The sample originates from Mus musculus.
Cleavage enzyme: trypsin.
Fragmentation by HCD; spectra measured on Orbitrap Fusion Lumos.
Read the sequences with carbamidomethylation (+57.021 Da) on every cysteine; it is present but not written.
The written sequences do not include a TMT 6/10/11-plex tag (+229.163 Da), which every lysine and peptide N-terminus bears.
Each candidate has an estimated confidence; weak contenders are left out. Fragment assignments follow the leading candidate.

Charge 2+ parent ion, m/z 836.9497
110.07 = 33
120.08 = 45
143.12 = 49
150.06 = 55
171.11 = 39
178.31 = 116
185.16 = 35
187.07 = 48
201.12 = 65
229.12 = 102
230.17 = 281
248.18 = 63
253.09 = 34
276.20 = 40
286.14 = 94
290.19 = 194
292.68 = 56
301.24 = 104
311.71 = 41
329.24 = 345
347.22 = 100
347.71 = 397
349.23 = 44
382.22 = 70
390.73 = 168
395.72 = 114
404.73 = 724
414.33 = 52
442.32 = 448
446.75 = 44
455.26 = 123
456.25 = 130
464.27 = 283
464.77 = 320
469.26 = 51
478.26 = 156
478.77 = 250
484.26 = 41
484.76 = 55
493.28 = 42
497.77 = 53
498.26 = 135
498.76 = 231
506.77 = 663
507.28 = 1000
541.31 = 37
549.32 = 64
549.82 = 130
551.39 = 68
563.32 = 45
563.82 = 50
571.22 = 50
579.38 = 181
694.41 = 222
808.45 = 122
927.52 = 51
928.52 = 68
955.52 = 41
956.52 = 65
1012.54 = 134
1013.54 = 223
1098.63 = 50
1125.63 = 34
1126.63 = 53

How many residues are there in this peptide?
Its length is 13 residues.

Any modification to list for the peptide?
No, there is none to report.

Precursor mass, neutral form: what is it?
1671.885 Da = 2 × (m/z − 1.00728).

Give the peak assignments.
110.07	immonium H
120.08	immonium F
150.06	y1
230.17	cleaved tag
286.14	internal VEG
301.24	a1
329.24	b1
414.33	a2
442.32	b2
469.26	b6-H2O^2+
478.26	b6^2+
497.77	b7-H2O^2+
498.26	b7-NH3^2+
506.77	b7^2+
551.39	a3
563.32	b8^2+
563.82	b8^2+ isotope
579.38	b3
694.41	b4
808.45	b5
927.52	a6
955.52	b6
1012.54	b7
1125.63	b8

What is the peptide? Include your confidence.
1. VIHDNFGIVEGLM | 99%

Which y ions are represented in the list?
y1.

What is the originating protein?
Glyceraldehyde-3-phosphate dehydrogenase (Gapdh, P16858), residues 161 to 173; it is shared, with other genes numbering 4.

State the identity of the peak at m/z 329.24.
m/z 329.24 is identified as b1, representing the first residue (V), charge 1+.

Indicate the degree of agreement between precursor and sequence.
The error is -0.5 ppm relative to the theoretical m/z of 836.9501.